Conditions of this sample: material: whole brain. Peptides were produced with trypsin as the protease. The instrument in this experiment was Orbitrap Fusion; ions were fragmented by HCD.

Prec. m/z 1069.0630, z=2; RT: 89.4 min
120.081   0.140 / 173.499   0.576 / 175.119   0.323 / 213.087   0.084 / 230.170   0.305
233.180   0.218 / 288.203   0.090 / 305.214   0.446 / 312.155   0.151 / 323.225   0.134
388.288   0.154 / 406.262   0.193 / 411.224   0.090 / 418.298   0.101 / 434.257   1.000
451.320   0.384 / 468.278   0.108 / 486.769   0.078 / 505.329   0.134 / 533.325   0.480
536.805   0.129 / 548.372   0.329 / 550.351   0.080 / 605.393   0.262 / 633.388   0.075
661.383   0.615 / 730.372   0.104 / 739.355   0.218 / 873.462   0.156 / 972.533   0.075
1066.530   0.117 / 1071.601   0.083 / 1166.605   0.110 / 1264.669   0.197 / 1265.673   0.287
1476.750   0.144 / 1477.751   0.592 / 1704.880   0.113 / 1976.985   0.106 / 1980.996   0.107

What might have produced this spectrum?
(+304.21)-EVQPDVVVVELC(+57.02)QYR
How sure: 99%

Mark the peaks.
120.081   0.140 ? / 173.499   0.576 ? / 175.119   0.323 y1+ / 213.087   0.084 internal PD / 230.170   0.305 ?
233.180   0.218 ? / 288.203   0.090 ? / 305.214   0.446 cleaved tag / 312.155   0.151 internal PDV / 323.225   0.134 ?
388.288   0.154 ? / 406.262   0.193 a1+ / 411.224   0.090 internal PDVV / 418.298   0.101 ? / 434.257   1.000 b1+
451.320   0.384 ? / 468.278   0.108 ? / 486.769   0.078 ? / 505.329   0.134 a2+ / 533.325   0.480 b2+
536.805   0.129 ? / 548.372   0.329 ? / 550.351   0.080 ? / 605.393   0.262 ? / 633.388   0.075 a3+
661.383   0.615 b3+ / 730.372   0.104 y12-NH3++ / 739.355   0.218 y5+ / 873.462   0.156 b5+ / 972.533   0.075 b6+
1066.530   0.117 y8+ / 1071.601   0.083 b7+ / 1166.605   0.110 ? / 1264.669   0.197 y10+ / 1265.673   0.287 y10+ 13C
1476.750   0.144 y12+ / 1477.751   0.592 ? / 1704.880   0.113 ? / 1976.985   0.106 ? / 1980.996   0.107 ?

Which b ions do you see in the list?
b1, b2, b3, b5, b6 and b7.